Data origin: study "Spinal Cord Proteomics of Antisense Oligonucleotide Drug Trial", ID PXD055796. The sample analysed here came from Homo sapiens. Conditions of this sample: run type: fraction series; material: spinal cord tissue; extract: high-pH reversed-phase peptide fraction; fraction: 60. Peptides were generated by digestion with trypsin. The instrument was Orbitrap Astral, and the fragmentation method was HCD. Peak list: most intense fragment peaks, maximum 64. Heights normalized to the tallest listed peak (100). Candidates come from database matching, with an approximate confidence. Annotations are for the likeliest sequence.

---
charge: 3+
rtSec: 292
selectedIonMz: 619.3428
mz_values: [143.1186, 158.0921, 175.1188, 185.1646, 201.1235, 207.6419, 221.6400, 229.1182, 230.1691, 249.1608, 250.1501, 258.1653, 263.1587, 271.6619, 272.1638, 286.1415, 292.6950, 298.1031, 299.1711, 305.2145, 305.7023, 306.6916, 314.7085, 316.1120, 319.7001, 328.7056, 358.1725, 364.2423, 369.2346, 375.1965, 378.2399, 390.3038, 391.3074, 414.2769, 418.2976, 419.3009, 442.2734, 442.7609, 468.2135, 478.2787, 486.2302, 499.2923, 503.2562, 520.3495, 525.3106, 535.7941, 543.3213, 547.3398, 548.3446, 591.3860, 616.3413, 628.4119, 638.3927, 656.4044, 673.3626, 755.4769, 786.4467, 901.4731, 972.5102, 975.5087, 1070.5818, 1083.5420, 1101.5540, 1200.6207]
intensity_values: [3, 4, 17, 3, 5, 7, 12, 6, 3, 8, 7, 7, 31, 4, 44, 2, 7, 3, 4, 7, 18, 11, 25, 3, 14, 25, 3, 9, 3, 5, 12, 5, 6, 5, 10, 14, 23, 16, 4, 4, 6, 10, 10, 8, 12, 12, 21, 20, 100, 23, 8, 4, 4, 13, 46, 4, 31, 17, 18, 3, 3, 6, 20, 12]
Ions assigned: {"158.0921": "y1-NH3", "175.1188": "y1", "201.1235": "VE-CO internal", "221.6400": "b1++", "229.1182": "VE internal", "263.1587": "b2-H2O++", "272.1638": "b2++", "286.1415": "DIG internal", "298.1031": "EAD-H2O internal", "299.1711": "GIQ internal", "305.2145": "intact tag", "316.1120": "EAD internal", "319.7001": "b3-H2O++", "328.7056": "b3++", "358.1725": "y3-NH3", "369.2346": "b4-H2O++", "375.1965": "y3", "378.2399": "b4++", "414.2769": "a1", "442.2734": "b1", "442.7609": "b5++", "478.2787": "b6++", "486.2302": "y4-NH3", "503.2562": "y4", "525.3106": "b2-H2O", "535.7941": "b7++", "543.3213": "b2", "616.3413": "y5", "628.4119": "a3", "638.3927": "b3-H2O", "656.4044": "b3", "673.3626": "y6", "755.4769": "b4", "786.4467": "y7", "901.4731": "y8", "972.5102": "y9", "1070.5818": "b7", "1083.5420": "y10-H2O", "1101.5540": "y10", "1200.6207": "y11"}
Top hit: [+304.2071]-HTLVEADIGIQAER (99%)
Modifications: a TMTpro tag on the N-terminus | Formula: C74[13C]7H135N21[15N]2O26 | Calculated monoisotopic mass: 1855.0124 Da | Matched intensity: 61% | Bonds covered: 12 of 13 | Source protein: Spectrin beta chain, non-erythrocytic 1 (SPTBN1, Q01082) | Protein positions: 570-583 | Protein's organism: Homo sapiens | Observed mass: 1855.007 Da